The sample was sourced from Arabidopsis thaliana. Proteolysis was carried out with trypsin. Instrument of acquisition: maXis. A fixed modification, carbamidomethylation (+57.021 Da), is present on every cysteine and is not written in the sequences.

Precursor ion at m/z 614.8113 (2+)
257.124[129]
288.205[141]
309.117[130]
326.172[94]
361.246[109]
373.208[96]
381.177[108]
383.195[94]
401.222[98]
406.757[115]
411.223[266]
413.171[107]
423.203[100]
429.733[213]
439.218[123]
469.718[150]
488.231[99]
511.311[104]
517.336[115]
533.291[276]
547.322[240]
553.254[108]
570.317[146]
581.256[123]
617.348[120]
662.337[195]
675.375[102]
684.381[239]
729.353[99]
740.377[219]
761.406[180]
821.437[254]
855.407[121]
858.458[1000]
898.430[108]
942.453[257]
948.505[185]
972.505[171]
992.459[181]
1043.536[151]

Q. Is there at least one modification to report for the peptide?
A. No, none to report.

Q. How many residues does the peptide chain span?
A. Peptide length = 12 residues.

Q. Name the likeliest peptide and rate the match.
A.
1) GQANPVEGDTLK (very high, 99%)

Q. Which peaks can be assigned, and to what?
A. 361.25: y3+, 533.29: y5+, 662.34: y6+, 761.41: y7+, 858.46: y8+, 429.73: y8++, 972.51: y9+, 1043.54: y10+, 257.12: b3+, 326.17: internal-PVE, 383.20: internal-PVEG

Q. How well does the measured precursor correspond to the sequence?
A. The calculated m/z is 614.8120, so the error is -1.2 ppm.